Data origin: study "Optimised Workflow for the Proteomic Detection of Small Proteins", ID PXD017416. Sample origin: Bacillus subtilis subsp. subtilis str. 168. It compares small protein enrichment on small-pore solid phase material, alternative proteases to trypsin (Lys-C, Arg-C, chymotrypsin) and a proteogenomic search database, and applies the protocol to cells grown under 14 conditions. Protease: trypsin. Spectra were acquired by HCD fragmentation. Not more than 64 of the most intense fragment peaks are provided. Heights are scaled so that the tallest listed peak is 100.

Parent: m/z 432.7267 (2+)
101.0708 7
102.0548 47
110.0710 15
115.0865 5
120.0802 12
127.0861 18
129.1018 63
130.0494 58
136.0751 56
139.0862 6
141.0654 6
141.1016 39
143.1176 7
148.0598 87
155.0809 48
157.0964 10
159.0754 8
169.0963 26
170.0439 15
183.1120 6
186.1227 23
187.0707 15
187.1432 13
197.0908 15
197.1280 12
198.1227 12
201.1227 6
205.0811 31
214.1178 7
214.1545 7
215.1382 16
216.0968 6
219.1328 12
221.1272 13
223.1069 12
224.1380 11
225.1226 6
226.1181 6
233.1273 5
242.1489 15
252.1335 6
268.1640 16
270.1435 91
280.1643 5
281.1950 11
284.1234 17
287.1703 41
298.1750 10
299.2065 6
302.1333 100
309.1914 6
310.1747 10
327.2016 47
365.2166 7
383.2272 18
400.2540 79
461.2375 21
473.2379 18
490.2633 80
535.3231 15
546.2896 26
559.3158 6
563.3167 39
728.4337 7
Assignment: GTKIYPGE [near certain, 99%]
Modified residues: none; Precursor error: -0.0 ppm; Bond coverage: 6 of 7; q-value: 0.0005; Precursor neutral mass: 863.439 Da; Termini: one end was not made by the enzyme; Order taken from the database: G1-T2
Peak labels:
102.0548: imm E
127.0861: internal PG-CO
130.0494: y1-H2O
136.0751: imm Y
141.0654: b2-H2O
148.0598: y1
155.0809: internal PG
159.0754: b2
187.0707: y2-H2O
205.0811: y2
270.1435: b3-NH3
284.1234: y3-H2O
287.1703: b3
302.1333: y3
383.2272: b4-NH3
400.2540: b4
535.3231: a5
546.2896: b5-NH3
563.3167: b5